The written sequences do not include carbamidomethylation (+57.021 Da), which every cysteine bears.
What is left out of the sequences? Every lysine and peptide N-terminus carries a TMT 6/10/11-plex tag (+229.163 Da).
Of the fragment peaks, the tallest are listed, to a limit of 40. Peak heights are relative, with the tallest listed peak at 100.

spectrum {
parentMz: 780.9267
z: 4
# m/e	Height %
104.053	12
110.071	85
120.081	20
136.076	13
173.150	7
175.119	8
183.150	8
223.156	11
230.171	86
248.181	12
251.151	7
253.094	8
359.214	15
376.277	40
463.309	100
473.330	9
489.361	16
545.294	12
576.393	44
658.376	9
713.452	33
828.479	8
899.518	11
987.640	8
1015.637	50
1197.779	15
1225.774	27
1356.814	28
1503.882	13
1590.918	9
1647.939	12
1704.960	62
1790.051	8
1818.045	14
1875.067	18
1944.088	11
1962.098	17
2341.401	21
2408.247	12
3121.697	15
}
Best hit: EWIKPIMFSGGIGSMEADHISK
Estimated probability: 0.99
Share of listed intensity explained: 88% | Backbone bonds with an ion: 19 of 21 | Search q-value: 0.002 | Measured neutral mass: 3119.678 Da
Peak identities: y1 at 376.277, y2 at 463.309, y3 at 576.393, y4 at 713.452, y5 at 828.479, y6 at 899.518, b1 at 359.214, b2 at 545.294, b3 at 658.376, b4 at 1015.637, b6 at 1225.774, b7 at 1356.814, b8 at 1503.882, b9 at 1590.918, b10 at 1647.939, b11 at 1704.960, b12 at 1818.045, b13 at 1875.067, b14 at 1962.098, b18 at 2408.247, y2-H2O^2 at 223.156, b14-H2O at 1944.088, a4 at 987.640, a6 at 1197.779, a12 at 1790.051, int. HI at 251.151, int. DH at 253.094, immonium M at 104.053, immonium H at 110.071, immonium F at 120.081, whole tag at 230.171

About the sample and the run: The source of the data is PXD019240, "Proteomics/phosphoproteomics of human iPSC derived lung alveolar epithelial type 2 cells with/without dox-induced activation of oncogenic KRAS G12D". The sample was prepared from Homo sapiens. Recorded for this sample: strain: iPSC line with NKX2-1 GFP and SFTPC tdTomato reporters; material: iPSC-derived alveolar epithelial type 2 cells; genotype: doxycycline-inducible KRAS G12D in AAVS1; extract: whole proteome; tmt mix: doxycycline vs vehicle. Proteins were digested with trypsin. The instrument used was Q Exactive HF-X. Multiply charged fragments may be listed at their singly charged m/z, since the data were charge-deconvoluted.